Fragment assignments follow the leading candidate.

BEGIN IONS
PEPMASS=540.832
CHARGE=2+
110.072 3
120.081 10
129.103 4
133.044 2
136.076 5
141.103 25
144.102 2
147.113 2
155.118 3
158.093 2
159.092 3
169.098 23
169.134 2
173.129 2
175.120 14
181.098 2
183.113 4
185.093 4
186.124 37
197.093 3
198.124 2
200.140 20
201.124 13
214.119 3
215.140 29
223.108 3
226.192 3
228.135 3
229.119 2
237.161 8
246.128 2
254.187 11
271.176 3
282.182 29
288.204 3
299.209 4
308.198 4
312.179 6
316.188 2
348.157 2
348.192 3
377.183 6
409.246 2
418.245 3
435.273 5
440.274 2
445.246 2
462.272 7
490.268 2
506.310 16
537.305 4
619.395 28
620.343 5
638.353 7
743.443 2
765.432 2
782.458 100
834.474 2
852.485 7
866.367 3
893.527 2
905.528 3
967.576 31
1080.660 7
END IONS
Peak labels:
175.120  y1
288.204  y2
435.273  y3
506.310  y4
619.395  y5
782.458  y6
967.576  y7
299.209  b2
462.272  b3
158.093  y1-NH3
271.176  y2-NH3
418.245  y3-NH3
765.432  y6-NH3
282.182  b2-NH3
445.246  b3-NH3
1080.660  precursor
348.192  int. YLA
120.081  immonium F
136.076  immonium Y
Potential peptides:
- LK[Carbamidomethyl]YLAFLR [probable]
Monoisotopic mass: 1079.6492 Da | Share of listed intensity explained: 50% | Bond coverage: 7 of 7 | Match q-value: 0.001 | Neutral mass: 1079.649 Da | Order not fixed by the main ion series: none

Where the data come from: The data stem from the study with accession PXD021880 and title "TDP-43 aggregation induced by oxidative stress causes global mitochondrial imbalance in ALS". Species sampled: Mus musculus. The sample was digested using trypsin. The instrument in this experiment was Q Exactive HF. Peaks come from MaxQuant's processed lists, in which most multiply charged fragments are given as 1+.